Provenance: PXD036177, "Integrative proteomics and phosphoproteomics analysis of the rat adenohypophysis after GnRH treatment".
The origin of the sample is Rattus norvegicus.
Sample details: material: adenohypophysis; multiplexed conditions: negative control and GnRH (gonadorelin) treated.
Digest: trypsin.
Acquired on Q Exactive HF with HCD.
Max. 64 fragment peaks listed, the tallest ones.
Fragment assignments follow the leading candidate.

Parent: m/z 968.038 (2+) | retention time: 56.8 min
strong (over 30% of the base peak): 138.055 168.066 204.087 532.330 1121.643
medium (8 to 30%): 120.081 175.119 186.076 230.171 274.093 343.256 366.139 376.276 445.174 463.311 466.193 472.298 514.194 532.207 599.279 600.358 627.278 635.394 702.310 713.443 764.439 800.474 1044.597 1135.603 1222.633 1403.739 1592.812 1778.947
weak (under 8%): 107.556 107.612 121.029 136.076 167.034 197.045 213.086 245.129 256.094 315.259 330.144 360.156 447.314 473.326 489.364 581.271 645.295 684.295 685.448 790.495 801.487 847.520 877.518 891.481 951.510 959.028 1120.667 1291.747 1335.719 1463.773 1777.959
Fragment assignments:
175.119	y(1)
532.330	y(4)
891.481	y(7)
1135.603	y(9)
1222.633	y(10)
1335.719	y(11)
1463.773	y(12)
1592.812	y(13)
343.256	b(1)
472.298	b(2)
600.358	b(3)
713.443	b(4)
800.474	b(5)
1044.597	b(7)
1403.739	b(10)
315.259	a(1)
685.448	a(4)
959.028	precursor-18^2
360.156	internal PFD
120.081	immonium F
230.171	tag ion
Top candidate: (tmt)-LEQISPFPFDLIMR
Confidence: very high
Alternatives: nothing close
Modified residues: a TMT 6/10/11-plex tag on the N-terminus | Calculated mass: 1934.0538 Da | Cleavages seen: 8 of 13 | Taxon: Rattus norvegicus | Measured neutral mass: 1934.061 Da